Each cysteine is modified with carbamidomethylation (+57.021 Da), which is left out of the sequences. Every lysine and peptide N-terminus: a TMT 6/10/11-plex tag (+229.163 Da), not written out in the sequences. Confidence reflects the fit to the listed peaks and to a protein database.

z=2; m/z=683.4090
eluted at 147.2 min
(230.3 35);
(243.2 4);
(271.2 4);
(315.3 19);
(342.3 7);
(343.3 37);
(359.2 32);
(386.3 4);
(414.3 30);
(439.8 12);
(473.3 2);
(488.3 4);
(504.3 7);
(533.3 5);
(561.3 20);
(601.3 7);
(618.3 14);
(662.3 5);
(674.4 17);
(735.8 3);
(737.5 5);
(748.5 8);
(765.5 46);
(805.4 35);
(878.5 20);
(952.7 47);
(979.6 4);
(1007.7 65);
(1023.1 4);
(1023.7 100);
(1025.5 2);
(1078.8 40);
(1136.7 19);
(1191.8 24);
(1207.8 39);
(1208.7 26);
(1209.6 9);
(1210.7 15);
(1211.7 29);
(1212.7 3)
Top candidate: IAFGFLEAIR 0.99
PTMs: only the fixed ones; Formula: C63[13C]4H105N14[15N]O15; Explained intensity: 73%; Bonds covered: 9 of 9; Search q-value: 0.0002; Measured neutral mass: 1364.803 Da; Residues the ladder does not order: none
Fragment assignments: 1023.7 -> y9; 1007.7 -> b7; 952.7 -> y8; 765.5 -> b5; 1078.8 -> b8; 343.3 -> b1; 805.4 -> y7; 359.2 -> y3; 414.3 -> b2; 1191.8 -> b9; 878.5 -> b6; 561.3 -> b3; 315.3 -> a1; 674.4 -> precursor-H2O^2; 618.3 -> b4; 748.5 -> y6; 342.3 -> y3-NH3; 601.3 -> y5; 533.3 -> a3; 737.5 -> a5; 979.6 -> a7; 488.3 -> y4; 271.2 -> y2-NH3; 386.3 -> a2

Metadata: The specimen is from Paratrimastix pyriformis. Experimental condition: material: cells; tmt channels: differential centrifugation subcellular fractions (LOPIT). enzyme=trypsin. Acquisition: CID on Orbitrap Fusion. The fragment scans are low resolution (about ±0.5 m/z).